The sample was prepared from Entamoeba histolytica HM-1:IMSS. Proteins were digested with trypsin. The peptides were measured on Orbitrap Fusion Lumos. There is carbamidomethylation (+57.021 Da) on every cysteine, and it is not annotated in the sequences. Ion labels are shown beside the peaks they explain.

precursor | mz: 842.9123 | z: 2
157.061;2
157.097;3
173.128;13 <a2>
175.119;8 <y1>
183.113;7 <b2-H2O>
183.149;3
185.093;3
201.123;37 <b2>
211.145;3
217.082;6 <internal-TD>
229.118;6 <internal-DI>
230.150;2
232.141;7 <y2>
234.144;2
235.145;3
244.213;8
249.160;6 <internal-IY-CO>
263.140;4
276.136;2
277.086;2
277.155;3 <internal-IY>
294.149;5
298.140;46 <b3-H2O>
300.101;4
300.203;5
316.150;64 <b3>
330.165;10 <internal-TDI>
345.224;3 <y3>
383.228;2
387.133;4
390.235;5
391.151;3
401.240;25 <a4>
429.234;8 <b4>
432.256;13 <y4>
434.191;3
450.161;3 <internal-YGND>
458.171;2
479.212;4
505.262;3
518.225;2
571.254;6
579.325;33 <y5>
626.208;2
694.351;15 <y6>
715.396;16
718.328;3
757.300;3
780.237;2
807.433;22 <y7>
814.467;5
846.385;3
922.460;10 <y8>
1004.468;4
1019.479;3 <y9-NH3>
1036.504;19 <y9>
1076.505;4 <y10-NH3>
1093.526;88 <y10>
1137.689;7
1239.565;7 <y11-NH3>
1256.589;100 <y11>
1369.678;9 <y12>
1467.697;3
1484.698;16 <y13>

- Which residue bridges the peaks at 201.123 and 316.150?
  A residue mass of 115.027, that of aspartate (D), matches the observed gap of 115.027.

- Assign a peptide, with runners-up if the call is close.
  VTDIYGNDLDFSLGR (99%)

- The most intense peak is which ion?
  The signal at m/z 1256.589 corresponds to y11, namely the last 11 residues (YGNDLDFSLGR), charge 1+.